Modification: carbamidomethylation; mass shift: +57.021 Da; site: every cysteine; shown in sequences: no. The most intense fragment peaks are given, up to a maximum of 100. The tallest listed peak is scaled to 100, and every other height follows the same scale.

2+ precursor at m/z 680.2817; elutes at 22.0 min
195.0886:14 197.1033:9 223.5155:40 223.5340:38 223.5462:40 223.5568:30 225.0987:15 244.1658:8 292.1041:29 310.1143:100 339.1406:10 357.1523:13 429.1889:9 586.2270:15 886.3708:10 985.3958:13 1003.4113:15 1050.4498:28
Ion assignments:
357.1523	y4
1050.4498	y11
310.1143	b3 +DGH
586.2270	b5 +FE
1003.4113	b10
339.1406	y4-H2O
292.1041	b3-H2O
985.3958	b10-H2O
195.0886	internal GH
197.1033	internal SH-CO
225.0987	internal SH
Matches:
1) DGHFETASASHSGG (confidence 0.60)

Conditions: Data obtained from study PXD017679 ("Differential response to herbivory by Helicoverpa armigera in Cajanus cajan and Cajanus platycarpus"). The specimen is from Cajanus cajan. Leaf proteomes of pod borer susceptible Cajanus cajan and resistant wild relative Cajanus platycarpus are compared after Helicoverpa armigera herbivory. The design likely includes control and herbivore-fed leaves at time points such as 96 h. The proteins were cleaved with trypsin. The mass spectrometer used for acquisition was Q Exactive HF.